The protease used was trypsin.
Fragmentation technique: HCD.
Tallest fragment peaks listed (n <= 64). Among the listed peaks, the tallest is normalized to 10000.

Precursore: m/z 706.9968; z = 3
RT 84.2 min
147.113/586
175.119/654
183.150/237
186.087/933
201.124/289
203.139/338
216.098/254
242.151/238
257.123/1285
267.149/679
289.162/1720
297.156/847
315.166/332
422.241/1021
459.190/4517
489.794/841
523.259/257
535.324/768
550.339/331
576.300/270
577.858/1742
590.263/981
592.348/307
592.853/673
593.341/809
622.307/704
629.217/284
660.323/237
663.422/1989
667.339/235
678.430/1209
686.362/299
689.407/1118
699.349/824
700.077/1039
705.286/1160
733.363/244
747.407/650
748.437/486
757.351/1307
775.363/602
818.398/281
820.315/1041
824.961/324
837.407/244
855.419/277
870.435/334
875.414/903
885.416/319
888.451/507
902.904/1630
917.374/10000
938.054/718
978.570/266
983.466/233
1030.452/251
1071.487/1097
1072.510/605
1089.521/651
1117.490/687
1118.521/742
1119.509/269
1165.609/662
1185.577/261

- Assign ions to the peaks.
  y1 +R (175.119); y2 +N (289.162); y4 +WD (590.263); y5 +D (705.286); y6 +D (820.315); y7 +P (917.374); y7++ (459.190); y8 +L (1030.452); y9 +S (1117.490); y16++ (902.904); b3 +VSQ (315.166); b7 (667.339); b9 +TS (855.419); b11 +FS (1089.521); b3-H2O (297.156); b9-H2O (837.407); b11-NH3 (1072.510); b12-NH3 (1185.577); int(SL) (201.124); int(SQ) (216.098); int(PDDWD) (629.217)

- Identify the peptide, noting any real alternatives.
  VSQPPGTTSFSLPDDWDNR
Match confidence: 0.99
Could also be: n/a

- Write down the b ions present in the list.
  b3, b7, b9 and b11.